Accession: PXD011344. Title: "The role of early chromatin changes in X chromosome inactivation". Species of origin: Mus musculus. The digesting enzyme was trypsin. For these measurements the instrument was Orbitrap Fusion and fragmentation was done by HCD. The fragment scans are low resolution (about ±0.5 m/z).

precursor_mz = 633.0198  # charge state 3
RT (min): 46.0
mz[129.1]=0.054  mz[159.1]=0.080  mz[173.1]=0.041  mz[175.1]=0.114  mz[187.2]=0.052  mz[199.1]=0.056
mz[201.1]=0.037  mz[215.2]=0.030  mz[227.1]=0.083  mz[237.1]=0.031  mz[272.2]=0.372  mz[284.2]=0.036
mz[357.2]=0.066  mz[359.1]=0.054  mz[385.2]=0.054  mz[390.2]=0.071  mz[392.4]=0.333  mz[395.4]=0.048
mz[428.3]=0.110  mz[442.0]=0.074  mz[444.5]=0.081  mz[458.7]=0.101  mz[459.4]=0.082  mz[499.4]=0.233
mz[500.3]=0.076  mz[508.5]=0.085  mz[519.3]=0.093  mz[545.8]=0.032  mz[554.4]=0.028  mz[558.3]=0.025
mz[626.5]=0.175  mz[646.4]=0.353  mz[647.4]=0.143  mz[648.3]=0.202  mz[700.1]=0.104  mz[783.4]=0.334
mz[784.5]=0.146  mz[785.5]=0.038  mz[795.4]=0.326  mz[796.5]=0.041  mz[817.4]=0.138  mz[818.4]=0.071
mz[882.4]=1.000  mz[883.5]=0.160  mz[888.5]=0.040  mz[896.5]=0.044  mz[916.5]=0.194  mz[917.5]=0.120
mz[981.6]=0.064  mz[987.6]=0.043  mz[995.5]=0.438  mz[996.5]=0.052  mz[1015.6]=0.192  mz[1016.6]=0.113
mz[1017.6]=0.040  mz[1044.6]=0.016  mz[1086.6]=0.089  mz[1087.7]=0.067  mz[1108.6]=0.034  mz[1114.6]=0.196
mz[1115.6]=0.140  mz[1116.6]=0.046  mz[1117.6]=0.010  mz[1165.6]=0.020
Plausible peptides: {"LSREPSFVVVHFAGPVR": "99%"}
PTMs: none | Theoretical neutral mass: 1896.0370 Da | Bonds covered: 10 of 16 | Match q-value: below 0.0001 | Protein match: Unconventional myosin-XIX (Myo19, Q5SV80)
Assignments: [(175.1, "y1+ +R"), (428.3, "y4+ +GPV"), (499.4, "y5+ +A"), (646.4, "y6+ +F"), (783.4, "y7+ +H"), (392.4, "y7++"), (882.4, "y8+ +V"), (442.0, "y8++"), (981.6, "y9+ +V"), (201.1, "b2+ +LS"), (357.2, "b3+ +R"), (817.4, "b7+"), (916.5, "b8+ +V"), (458.7, "b8++"), (1015.6, "b9+ +V"), (508.5, "b9++"), (1114.6, "b10+ +V"), (626.5, "b11++ +H"), (700.1, "b12++ +F"), (173.1, "a2+"), (500.3, "y5+ 13C"), (647.4, "y6+ 13C"), (784.5, "y7+ 13C"), (818.4, "b7+ 13C"), (883.5, "y8+ 13C"), (917.5, "b8+ 13C"), (1016.6, "b9+ 13C"), (1115.6, "b10+ 13C")]